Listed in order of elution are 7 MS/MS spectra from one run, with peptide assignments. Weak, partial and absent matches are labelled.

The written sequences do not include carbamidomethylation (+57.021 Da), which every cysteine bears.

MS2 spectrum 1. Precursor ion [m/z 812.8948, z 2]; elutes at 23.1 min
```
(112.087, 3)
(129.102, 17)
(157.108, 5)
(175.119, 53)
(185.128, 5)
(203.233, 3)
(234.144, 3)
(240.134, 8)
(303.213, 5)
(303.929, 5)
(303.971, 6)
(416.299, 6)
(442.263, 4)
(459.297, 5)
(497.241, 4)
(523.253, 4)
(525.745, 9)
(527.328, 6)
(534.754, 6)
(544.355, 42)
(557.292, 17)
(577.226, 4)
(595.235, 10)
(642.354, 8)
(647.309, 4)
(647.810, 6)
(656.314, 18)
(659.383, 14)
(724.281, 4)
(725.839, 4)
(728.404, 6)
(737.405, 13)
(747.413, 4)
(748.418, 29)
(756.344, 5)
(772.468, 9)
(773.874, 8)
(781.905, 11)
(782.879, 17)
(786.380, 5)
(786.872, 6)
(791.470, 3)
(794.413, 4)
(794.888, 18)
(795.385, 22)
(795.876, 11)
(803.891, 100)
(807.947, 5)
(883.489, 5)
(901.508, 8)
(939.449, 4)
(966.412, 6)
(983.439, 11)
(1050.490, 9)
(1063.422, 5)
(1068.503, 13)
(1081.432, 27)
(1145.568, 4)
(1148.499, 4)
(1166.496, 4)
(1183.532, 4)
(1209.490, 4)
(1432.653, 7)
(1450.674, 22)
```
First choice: IAEKDEEIDQLKR, carrying a calcium ion in place of two protons (+37.947 Da) at an undetermined site (confidence 90%)
Ions assigned: 175.119 (y1); 303.213 (y2); 416.299 (y3); 544.355 (y4); 659.383 (y5); 772.468 (y6); 901.508 (y7); 1068.503 (y8); 534.754 (y8^2); 1183.532 (y9); 656.314 (y10^2); 756.344 (y12^2); 185.128 (b2); 442.263 (b4); 557.292 (b5); 724.281 (b6); 966.412 (b8); 1081.432 (b9); 1209.490 (b10); 1450.674 (b12); 725.839 (b12^2); 157.108 (y1-H2O); 527.328 (y4-NH3); 642.354 (y5-NH3); 883.489 (y7-H2O); 1050.490 (y8-H2O); 525.745 (y8-H2O^2); 1166.496 (y9-NH3); 647.309 (y10-H2O^2); 1063.422 (b9-H2O); 1432.653 (b12-H2O); 803.891 (precursor-H2O^2); 112.087 (R-NH3 immonium); 647.810 (y10-H2O^2 13C)

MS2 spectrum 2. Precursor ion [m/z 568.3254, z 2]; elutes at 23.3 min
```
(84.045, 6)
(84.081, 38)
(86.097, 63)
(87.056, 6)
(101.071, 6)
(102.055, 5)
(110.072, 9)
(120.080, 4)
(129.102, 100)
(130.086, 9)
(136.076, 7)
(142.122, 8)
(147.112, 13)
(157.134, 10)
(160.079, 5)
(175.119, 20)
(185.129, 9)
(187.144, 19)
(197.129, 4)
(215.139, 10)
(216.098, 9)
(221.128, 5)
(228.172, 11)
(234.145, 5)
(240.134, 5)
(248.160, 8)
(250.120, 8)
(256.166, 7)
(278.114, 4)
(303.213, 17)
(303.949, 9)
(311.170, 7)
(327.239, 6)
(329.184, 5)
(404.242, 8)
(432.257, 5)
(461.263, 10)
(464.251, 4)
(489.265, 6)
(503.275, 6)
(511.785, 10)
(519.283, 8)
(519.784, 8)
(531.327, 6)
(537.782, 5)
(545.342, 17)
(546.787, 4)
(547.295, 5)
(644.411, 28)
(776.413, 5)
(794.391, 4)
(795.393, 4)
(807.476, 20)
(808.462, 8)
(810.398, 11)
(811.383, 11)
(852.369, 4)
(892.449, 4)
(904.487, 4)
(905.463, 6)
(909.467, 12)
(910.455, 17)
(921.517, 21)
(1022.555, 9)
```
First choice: ITNYVIEKR (confidence 65%); else ITNYIVEKR (confidence 20%)
The fragments do not clearly separate these candidates.
Ions assigned, assuming the first: 175.119 (y1); 303.213 (y2); 432.257 (y3); 545.342 (y4); 644.411 (y5); 807.476 (y6); 404.242 (y6^2); 921.517 (y7); 461.263 (y7^2); 511.785 (y8^2); 215.139 (b2); 329.184 (b3); 904.487 (y7-NH3); 503.275 (y8-NH3^2); 197.129 (b2-H2O); 311.170 (b3-H2O); 187.144 (a2); 84.045 (E-H2O immonium); 84.081 (K-NH3 immonium); 86.097 (L/I immonium); 87.056 (N immonium); 102.055 (E immonium); 136.076 (Y immonium)

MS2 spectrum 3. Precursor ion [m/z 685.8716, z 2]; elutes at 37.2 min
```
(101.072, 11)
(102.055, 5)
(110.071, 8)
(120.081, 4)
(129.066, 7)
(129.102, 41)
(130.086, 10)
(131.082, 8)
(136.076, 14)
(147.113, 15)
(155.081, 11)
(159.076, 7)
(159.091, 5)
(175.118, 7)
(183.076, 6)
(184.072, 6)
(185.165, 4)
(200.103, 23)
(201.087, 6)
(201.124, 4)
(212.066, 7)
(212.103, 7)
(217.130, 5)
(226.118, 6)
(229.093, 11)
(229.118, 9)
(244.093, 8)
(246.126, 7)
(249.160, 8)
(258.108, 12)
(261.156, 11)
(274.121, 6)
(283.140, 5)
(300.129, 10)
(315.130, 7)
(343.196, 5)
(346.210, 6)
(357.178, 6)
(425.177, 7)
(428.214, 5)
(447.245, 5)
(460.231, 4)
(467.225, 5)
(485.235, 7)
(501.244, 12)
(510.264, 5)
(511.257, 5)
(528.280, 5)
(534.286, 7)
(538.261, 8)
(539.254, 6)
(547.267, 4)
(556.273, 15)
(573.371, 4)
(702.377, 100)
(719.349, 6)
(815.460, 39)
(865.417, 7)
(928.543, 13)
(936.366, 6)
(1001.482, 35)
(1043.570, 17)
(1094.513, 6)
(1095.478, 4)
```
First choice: GAAQN[Deamidated]IIPASTGAAK (confidence 98%)
Ions assigned: 147.113 (y1); 346.210 (y4); 534.286 (y6); 702.377 (y8); 815.460 (y9); 928.543 (y10); 1043.570 (y11); 129.066 (b2); 200.103 (b3); 556.273 (b6); 129.102 (y1-H2O); 130.086 (y1-NH3); 201.124 (y2-NH3); 425.177 (b5-H2O); 538.261 (b6-H2O); 101.072 (a2); 528.280 (a6); 131.082 (int. AS-CO); 159.076 (int. AS); 229.118 (int. N[Deamidated]I); 244.093 (int. QN[Deamidated]); 315.130 (int. AQN[Deamidated]); 357.178 (int. QN[Deamidated]I); 428.214 (int. AQN[Deamidated]I); 485.235 (int. PASTGA)

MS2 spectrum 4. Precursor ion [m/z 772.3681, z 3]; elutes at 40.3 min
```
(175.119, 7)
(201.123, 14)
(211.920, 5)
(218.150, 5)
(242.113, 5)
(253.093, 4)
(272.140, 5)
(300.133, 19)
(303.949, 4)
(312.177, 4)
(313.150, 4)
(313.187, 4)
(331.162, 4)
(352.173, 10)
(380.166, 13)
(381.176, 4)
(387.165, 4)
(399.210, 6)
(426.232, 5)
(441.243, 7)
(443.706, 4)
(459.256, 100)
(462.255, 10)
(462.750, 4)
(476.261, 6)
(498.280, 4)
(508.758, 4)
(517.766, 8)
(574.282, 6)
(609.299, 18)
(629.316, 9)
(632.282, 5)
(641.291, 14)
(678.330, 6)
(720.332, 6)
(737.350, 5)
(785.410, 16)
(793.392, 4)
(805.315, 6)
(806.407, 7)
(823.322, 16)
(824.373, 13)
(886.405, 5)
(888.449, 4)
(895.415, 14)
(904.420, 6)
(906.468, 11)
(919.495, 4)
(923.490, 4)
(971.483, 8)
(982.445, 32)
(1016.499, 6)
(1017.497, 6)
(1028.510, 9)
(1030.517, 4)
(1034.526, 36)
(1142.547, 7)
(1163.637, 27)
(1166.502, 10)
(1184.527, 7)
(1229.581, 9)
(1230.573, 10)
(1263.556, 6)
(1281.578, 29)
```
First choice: DIKHDPSLQPW[Oxidation]SASYDPGSAK (confidence 75%)
Ions assigned: 218.150 (y2); 459.256 (y5); 574.282 (y6); 737.350 (y7); 824.373 (y8); 895.415 (y9); 982.445 (y10); 1184.527 (y11); 1281.578 (y12); 641.291 (y12^2); 609.299 (b5); 906.468 (b8); 1034.526 (b9); 517.766 (b9^2); 441.243 (y5-H2O); 1166.502 (y11-H2O); 1263.556 (y12-H2O); 632.282 (y12-H2O^2); 476.261 (b4-H2O); 888.449 (b8-H2O); 1017.497 (b9-NH3); 508.758 (b9-H2O^2); 201.123 (a2); 242.113 (int. PGS); 253.093 (int. HD); 272.140 (int. PW[Oxidation]-CO); 300.133 (int. PW[Oxidation]); 313.150 (int. PGSA); 387.165 (int. PW[Oxidation]S); 426.232 (int. PSLQ)

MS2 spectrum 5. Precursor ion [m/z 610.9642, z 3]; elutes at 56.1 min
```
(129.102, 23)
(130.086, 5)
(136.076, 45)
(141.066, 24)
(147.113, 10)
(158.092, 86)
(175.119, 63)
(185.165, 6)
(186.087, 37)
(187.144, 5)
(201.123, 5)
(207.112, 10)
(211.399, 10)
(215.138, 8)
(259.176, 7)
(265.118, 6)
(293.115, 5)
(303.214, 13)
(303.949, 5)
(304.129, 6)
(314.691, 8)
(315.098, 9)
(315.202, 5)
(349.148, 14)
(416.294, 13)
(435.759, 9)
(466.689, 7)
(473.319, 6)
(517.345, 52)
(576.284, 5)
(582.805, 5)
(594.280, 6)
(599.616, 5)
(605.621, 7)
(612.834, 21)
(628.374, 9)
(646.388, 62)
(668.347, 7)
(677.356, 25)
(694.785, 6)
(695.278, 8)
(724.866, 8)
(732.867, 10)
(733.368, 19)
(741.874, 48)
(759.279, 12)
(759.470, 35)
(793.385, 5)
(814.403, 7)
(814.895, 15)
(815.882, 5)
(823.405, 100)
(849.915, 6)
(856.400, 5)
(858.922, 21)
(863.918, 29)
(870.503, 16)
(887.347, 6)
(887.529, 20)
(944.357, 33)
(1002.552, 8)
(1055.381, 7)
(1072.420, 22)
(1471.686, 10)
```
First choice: NAYEESLDQLETLKR + a sodium ion in place of a proton (+21.982 Da) (site open) (confidence 90%)
Ions assigned: 175.119 (y1); 303.214 (y2); 416.294 (y3); 517.345 (y4); 259.176 (y4^2); 646.388 (y5); 759.470 (y6); 887.529 (y7); 1002.552 (y8); 677.356 (y11^2); 741.874 (y12^2); 823.405 (y13^2); 858.922 (y14^2); 186.087 (b2); 349.148 (b3); 944.357 (b8); 1072.420 (b9); 628.374 (y5-H2O); 314.691 (y5-H2O^2); 870.503 (y7-NH3); 435.759 (y7-NH3^2); 668.347 (y11-H2O^2); 732.867 (y12-H2O^2); 814.403 (y13-H2O^2); 814.895 (y13-NH3^2); 849.915 (y14-H2O^2); 1055.381 (b9-NH3); 158.092 (a2); 187.144 (int. TL-CO); 201.123 (int. SL); 215.138 (int. TL); 265.118 (int. YE-CO); 293.115 (int. YE); 136.076 (Y immonium)

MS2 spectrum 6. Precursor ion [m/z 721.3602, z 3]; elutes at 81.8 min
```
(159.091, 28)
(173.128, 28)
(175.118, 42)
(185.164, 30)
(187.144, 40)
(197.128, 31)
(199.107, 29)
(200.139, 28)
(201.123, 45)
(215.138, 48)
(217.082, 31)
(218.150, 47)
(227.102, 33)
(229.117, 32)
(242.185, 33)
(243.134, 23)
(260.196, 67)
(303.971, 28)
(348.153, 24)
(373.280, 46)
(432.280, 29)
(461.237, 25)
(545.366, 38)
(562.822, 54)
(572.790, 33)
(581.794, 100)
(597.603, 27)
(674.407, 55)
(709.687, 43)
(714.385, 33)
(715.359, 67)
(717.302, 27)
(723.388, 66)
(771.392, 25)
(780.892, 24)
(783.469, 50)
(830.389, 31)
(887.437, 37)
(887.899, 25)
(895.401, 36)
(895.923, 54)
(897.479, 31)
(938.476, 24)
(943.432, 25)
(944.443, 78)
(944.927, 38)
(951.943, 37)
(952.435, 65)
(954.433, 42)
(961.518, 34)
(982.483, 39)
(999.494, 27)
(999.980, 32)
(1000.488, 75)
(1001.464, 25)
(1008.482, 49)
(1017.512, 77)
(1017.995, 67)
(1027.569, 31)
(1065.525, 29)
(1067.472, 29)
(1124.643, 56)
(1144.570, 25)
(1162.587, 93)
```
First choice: KKDDDDLGIPPEIWELLK + a calcium ion in place of two protons (+37.947 Da) (site open) (confidence 90%)
Ions assigned: 260.196 (y2); 373.280 (y3); 187.144 (y3^2); 1065.525 (y8); 1162.587 (y9); 581.794 (y9^2); 723.388 (y12^2); 780.892 (y13^2); 895.923 (y15^2); 717.302 (b6); 830.389 (b7); 1000.488 (b9); 895.401 (b15^2); 951.943 (b16^2); 1008.482 (b17^2); 242.185 (y2-H2O); 783.469 (y6-H2O); 1144.570 (y9-H2O); 572.790 (y9-H2O^2); 714.385 (y12-H2O^2); 944.443 (y16-H2O^2); 944.927 (y16-NH3^2); 982.483 (b9-H2O); 943.432 (b16-NH3^2); 999.980 (b17-NH3^2); 715.359 (precursor-H2O^3); 201.123 (int. DL-CO); 215.138 (int. EL-CO); 229.117 (int. DL); 243.134 (int. EL); 159.091 (W immonium)

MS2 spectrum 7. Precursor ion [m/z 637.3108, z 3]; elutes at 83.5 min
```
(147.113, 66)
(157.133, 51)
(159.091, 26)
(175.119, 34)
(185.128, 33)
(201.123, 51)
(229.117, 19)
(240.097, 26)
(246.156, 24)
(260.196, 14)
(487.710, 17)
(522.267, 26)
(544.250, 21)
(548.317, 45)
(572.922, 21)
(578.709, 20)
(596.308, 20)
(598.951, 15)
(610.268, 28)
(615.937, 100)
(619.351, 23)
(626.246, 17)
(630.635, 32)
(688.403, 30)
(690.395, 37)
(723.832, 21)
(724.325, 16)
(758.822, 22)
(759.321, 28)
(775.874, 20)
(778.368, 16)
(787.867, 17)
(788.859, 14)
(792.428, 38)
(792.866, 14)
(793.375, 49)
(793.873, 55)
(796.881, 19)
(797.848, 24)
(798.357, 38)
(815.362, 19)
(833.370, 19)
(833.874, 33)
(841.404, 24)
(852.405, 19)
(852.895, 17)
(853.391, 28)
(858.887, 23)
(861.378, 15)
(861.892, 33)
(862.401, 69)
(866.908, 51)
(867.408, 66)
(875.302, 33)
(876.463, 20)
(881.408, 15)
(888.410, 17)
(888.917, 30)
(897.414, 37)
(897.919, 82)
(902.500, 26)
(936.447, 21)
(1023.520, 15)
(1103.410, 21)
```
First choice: unassigned

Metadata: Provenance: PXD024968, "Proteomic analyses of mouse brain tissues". The biological source of the sample is Mus musculus. Digestion protease: trypsin. Instrument: Q Exactive HF; fragmentation: HCD.